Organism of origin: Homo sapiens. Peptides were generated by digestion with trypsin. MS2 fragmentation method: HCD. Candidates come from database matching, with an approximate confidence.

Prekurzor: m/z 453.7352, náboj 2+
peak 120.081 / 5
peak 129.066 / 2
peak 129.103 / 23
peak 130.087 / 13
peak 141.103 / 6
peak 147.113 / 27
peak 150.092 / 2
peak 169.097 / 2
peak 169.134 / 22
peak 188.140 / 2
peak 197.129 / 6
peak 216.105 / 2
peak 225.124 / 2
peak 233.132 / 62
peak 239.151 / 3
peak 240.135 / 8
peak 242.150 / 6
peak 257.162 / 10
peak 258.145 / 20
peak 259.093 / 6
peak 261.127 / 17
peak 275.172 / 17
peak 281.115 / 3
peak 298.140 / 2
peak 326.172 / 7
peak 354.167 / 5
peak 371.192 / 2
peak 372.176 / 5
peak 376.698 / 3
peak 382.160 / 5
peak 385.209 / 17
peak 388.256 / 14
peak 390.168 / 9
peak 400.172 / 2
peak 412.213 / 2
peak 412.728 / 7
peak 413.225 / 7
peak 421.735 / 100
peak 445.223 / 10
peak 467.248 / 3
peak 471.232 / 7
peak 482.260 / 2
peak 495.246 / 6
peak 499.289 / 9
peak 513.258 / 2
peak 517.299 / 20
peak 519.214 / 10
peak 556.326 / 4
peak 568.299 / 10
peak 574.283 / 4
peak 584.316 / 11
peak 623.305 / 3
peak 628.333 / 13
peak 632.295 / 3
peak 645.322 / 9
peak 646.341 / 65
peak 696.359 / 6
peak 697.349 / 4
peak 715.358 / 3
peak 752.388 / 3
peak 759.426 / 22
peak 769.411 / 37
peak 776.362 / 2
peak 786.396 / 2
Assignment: M(+15.99)LEEIQK (prob. 0.50); M(+15.99)IEELQK (prob. 0.50)
Measured neutral mass: 905.456 Da
Ions assigned for the leading candidate: [(129.103, "y1-18"), (130.087, "y1-17"), (147.113, "y1"), (197.129, "b2-64"), (233.132, "a2"), (242.150, "IQ internal"), (257.162, "y2-18"), (258.145, "y2-17"), (259.093, "EE internal"), (261.127, "b2"), (275.172, "y2"), (326.172, "b3-64"), (354.167, "LEE-18 internal"), (371.192, "EIQ internal"), (372.176, "LEE internal"), (388.256, "y3"), (390.168, "b3"), (421.735, "precursor-64^2"), (445.223, "precursor-17^2"), (499.289, "y4-18"), (517.299, "y4"), (519.214, "b4"), (568.299, "b5-64"), (628.333, "y5-18"), (632.295, "b5"), (646.341, "y5"), (696.359, "b6-64"), (759.426, "y6")]